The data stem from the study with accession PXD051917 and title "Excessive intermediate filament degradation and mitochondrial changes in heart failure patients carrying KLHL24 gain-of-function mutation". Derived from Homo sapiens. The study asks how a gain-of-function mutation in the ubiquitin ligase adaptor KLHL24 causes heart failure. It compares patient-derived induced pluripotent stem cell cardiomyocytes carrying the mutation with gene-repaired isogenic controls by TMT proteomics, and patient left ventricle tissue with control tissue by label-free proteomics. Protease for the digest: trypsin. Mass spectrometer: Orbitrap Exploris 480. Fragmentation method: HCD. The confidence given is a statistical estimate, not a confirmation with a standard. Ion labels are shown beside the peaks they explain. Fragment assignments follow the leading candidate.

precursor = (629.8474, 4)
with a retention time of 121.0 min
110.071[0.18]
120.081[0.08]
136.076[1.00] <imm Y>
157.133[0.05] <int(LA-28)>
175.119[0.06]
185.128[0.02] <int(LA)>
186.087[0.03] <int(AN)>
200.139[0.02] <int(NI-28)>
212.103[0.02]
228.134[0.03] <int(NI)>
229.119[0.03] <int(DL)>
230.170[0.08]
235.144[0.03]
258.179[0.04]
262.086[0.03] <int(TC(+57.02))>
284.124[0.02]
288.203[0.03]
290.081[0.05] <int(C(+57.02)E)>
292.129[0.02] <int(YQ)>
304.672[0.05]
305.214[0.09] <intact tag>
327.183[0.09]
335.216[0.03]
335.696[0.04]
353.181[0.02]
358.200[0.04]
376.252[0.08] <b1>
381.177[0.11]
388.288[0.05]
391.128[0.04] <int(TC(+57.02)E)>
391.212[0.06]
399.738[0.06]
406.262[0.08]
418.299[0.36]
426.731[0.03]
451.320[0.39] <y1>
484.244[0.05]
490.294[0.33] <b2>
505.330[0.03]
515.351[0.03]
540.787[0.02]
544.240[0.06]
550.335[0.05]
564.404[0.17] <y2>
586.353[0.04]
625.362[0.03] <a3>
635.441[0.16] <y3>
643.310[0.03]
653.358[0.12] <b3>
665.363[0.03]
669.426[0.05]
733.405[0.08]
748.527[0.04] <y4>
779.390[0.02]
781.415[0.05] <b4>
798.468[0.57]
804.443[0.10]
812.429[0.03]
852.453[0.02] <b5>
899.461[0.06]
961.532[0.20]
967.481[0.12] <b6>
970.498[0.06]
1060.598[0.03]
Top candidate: (+304.21)-ANYQADLANITC(+57.02)EIAIK(+304.21) (firm)
Modified residues: a TMTpro tag on the N-terminus, carbamidomethylation on C12 and a TMTpro tag on K17
Calculated mass: 2515.3602 Da
Matched intensity: 48%
Bonds covered: 10 of 16
From protein: Kinesin-like protein KIF21A (KIF21A, Q7Z4S6)
Species: Homo sapiens
Observed mass: 2515.360 Da